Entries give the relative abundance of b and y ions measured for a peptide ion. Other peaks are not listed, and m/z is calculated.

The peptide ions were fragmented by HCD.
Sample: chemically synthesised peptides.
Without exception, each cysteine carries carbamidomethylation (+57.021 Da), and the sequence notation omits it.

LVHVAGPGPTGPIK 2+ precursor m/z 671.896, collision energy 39
147.113:13 <y1>
213.160:2 <b2>
260.197:3 <y2>
350.219:100 <b3>
357.250:16 <y3>
414.271:31 <y4>
449.287:9 <b4>
515.319:5 <y5>
520.324:3 <b5>
565.819:3 <y12^2+>
577.346:4 <b6>
612.372:25 <y6>
669.393:16 <y7>
731.420:5 <b8>
766.446:35 <y8>
823.467:32 <y9>
894.504:46 <y10>
986.542:2 <b11>
993.573:17 <y11>
1130.632:3 <y12>

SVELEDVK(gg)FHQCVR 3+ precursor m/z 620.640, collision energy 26
175.119:2 <y1>
187.108:29 <b2>
316.150:16 <b3>
423.706:2 <y6^2+>
429.234:3 <b4>
434.218:3 <y3>
544.775:9 <y7^2+>
558.277:1 <b5>
562.277:5 <y4>
594.309:12 <y8^2+>
651.822:25 <y9^2+>
699.336:7 <y5>
716.344:43 <y10^2+>
772.886:51 <y11^2+>
837.407:100 <y12^2+>
846.404:8 <y6>
1088.542:3 <y7>

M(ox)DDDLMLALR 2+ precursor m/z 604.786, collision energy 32
175.119:27 <y1>
263.070:30 <b2>
288.203:17 <y2>
359.240:54 <y3>
378.097:13 <b3>
472.324:70 <y4>
493.124:27 <b4>
603.365:100 <y5>
606.208:10 <b5>
716.449:50 <y6>
737.248:4 <b6>
831.476:52 <y7>
946.503:51 <y8>
1061.530:31 <y9>

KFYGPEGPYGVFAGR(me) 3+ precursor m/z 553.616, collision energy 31
189.135:7 <y1>
232.634:8 <y4^2+>
246.156:12 <y2>
276.171:2 <b2>
317.193:33 <y3>
361.679:3 <b6^2+>
438.716:5 <b8^2+>
439.234:6 <b3>
440.737:8 <y8^2+>
464.262:100 <y4>
469.248:1 <y9^2+>
496.255:10 <b4>
548.759:1 <b10^2+>
563.330:19 <y5>
582.296:1 <y11^2+>
593.308:1 <b5>
598.293:1 <b11^2+>
610.807:1 <y12^2+>
620.352:74 <y6>
722.351:8 <b6>
779.372:44 <b7>
783.415:28 <y7>
876.425:3 <b8>
880.468:5 <y8>
937.489:5 <y9>
1039.488:5 <b9>
1096.510:24 <b10>
1195.578:9 <b11>

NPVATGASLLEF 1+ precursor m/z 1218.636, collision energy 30
212.103:33 <b2>
311.171:100 <b3>
382.208:70 <b4>
483.256:56 <b5>
540.278:29 <b6>
611.315:68 <b7>
679.366:15 <y6>
698.347:38 <b8>
811.431:14 <b9>

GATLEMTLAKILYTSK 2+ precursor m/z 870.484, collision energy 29
147.113:28 <y1>
230.114:70 <b3>
234.145:51 <y2>
335.193:41 <y3>
343.198:29 <b4>
472.240:27 <b5>
498.256:53 <y4>
603.281:7 <b6>
611.340:46 <y5>
634.868:10 <y11^2+>
699.389:28 <y12^2+>
704.328:7 <b7>
724.424:34 <y6>
755.931:43 <y13^2+>
806.455:43 <y14^2+>
852.519:52 <y7>
888.450:18 <b9>
923.556:80 <y8>
1036.640:66 <y9>
1129.629:30 <b11>
1137.688:100 <y10>
1242.713:31 <b12>
1268.728:91 <y11>
1397.771:60 <y12>
1405.776:10 <b13>
1510.855:9 <y13>

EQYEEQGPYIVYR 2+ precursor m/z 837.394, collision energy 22
175.119:12 <y1>
258.108:28 <b2>
338.182:41 <y2>
421.172:9 <b3>
437.251:52 <y3>
498.269:1 <y8^2+>
550.214:16 <b4>
550.335:11 <y4>
562.790:2 <y9^2+>
627.312:2 <y10^2+>
679.257:10 <b5>
708.843:22 <y11^2+>
713.398:2 <y5>
772.873:2 <y12^2+>
807.316:14 <b6>
810.451:32 <y6>
864.337:7 <b7>
867.472:100 <y7>
995.531:44 <y8>
1124.573:33 <y9>
1237.537:9 <b10>
1253.616:21 <y10>
1336.606:5 <b11>
1416.679:27 <y11>
1499.669:2 <b12>

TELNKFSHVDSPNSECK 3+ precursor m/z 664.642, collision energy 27
147.113:3 <y1>
231.098:49 <b2>
307.143:22 <y2>
344.182:7 <b3>
367.661:6 <y6^2+>
436.186:1 <y3>
458.225:2 <b4>
479.243:39 <b8^2+>
518.224:2 <y9^2+>
523.218:2 <y4>
528.777:25 <b9^2+>
586.291:31 <b10^2+>
629.807:14 <b11^2+>
630.270:5 <y11^2+>
637.261:3 <y5>
703.804:15 <y12^2+>
734.314:24 <y6>
767.851:18 <y13^2+>
778.871:3 <b14^2+>
820.420:7 <b7>
821.346:28 <y7>
824.873:44 <y14^2+>
843.392:14 <b15^2+>
881.415:100 <y15^2+>
923.407:7 <b16^2+>
936.373:58 <y8>
945.936:8 <y16^2+>
957.479:10 <b8>
1035.441:21 <y9>
1171.574:2 <b10>
1259.532:3 <y11>

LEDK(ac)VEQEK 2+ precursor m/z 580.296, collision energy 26
147.113:6 <y1>
243.134:40 <b2>
276.155:7 <y2>
358.161:7 <b3>
401.719:2 <y6^2+>
404.214:10 <y3>
459.232:13 <y7^2+>
523.754:7 <y8^2+>
528.266:12 <b4>
533.257:30 <y4>
627.335:7 <b5>
632.325:33 <y5>
756.377:3 <b6>
802.430:16 <y6>
884.436:3 <b7>
917.457:100 <y7>
1013.479:3 <b8>
1046.500:24 <y8>

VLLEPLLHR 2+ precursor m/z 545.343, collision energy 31
175.119:12 <y1>
213.160:55 <b2>
312.178:4 <y2>
318.203:25 <y5^2+>
326.244:17 <b3>
382.724:2 <y6^2+>
425.262:4 <y3>
439.266:9 <y7^2+>
455.286:6 <b4>
495.808:8 <y8^2+>
538.346:3 <y4>
635.399:100 <y5>
764.441:35 <y6>
877.525:60 <y7>
990.609:5 <y8>

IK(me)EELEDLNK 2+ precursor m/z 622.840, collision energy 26
147.113:30 <y1>
256.202:13 <b2>
261.156:40 <y2>
374.240:60 <y3>
385.245:10 <b3>
436.224:7 <b7^2+>
489.267:21 <y4>
514.287:20 <b4>
549.787:5 <b9^2+>
566.298:56 <y9^2+>
618.309:11 <y5>
627.371:15 <b5>
731.393:16 <y6>
756.414:27 <b6>
860.436:14 <y7>
871.441:100 <b7>
984.525:49 <b8>
989.479:64 <y8>
1098.568:41 <b9>
1131.589:2 <y9>

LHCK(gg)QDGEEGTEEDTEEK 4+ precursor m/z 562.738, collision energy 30
147.113:16 <y1>
203.103:4 <y3^2+>
251.150:45 <b2>
253.626:5 <y4^2+>
276.155:31 <y2>
311.140:3 <y5^2+>
327.163:5 <b4^2+>
375.661:2 <y6^2+>
391.192:11 <b5^2+>
404.509:2 <b9^3+>
405.198:18 <y3>
411.181:13 <b3>
448.706:10 <b6^2+>
477.217:5 <b7^2+>
490.706:3 <y8^2+>
506.246:49 <y4>
541.738:21 <b8^2+>
583.738:4 <y10^2+>
606.259:22 <b9^2+>
621.273:89 <y5>
634.770:29 <b10^2+>
648.260:4 <y11^2+>
653.319:5 <b4>
658.266:4 <b16^3+>
685.294:25 <b11^2+>
712.287:3 <y17^3+>
749.815:13 <b12^2+>
750.315:100 <y6>
781.377:7 <b5>
814.336:2 <b13^2+>
871.850:2 <b14^2+>
879.358:37 <y7>
896.404:8 <b6>
953.426:4 <b7>
980.405:3 <y8>
1082.468:6 <b8>
1211.511:3 <b9>